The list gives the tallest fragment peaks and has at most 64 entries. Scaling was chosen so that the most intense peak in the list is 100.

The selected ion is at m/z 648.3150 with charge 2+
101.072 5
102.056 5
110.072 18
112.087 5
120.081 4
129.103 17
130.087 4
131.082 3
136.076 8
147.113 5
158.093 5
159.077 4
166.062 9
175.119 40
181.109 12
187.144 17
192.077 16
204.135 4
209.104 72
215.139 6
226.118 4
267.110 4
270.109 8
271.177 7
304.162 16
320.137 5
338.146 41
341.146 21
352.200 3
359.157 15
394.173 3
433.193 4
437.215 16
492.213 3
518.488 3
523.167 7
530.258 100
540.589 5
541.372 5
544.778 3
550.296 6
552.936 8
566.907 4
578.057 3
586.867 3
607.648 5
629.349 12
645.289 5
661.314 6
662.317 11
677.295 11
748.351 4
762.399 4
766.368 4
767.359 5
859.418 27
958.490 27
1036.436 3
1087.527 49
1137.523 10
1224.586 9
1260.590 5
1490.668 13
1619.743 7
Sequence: AHEVLTDPEER
Conf.: 0.99
Could also be: -
Mods: none | Theoretical neutral mass: 1294.6153 Da | Mass error: +0.1 ppm | Cleavages seen: 9 of 10 | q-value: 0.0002 | Protein match: Chaperone protein DNAJ, putative (Tb10.70.2160, Q38B97) | Protein positions: 255-265 | Order not shown by the fragments: P8-E9
Peak labels: y1 at 175.119; y2 at 304.162; y4 at 530.258; y5 at 645.289; y7 at 859.418; y8 at 958.490; y9 at 1087.527; y10 at 1224.586; b2 at 209.104; b3 at 338.146; b4 at 437.215; b5 at 550.296; b7 at 766.368; y1-NH3 at 158.093; b3-H2O at 320.137; a2 at 181.109; int(LT-CO) at 187.144; int(LT) at 215.139; int(HE) at 267.110; imm E at 102.056; imm H at 110.072; imm R-NH3 at 112.087

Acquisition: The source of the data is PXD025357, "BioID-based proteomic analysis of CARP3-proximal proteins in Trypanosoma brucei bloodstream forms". The material is from Trypanosoma brucei. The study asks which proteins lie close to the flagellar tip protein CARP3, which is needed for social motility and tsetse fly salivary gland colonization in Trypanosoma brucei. Conditions of this sample: material: cells; time: bloodstream form. Digestion of the proteins employed trypsin. The data come from Q Exactive. Processing: isotope clusters collapsed and converted to charge 1; other peaks left as measured.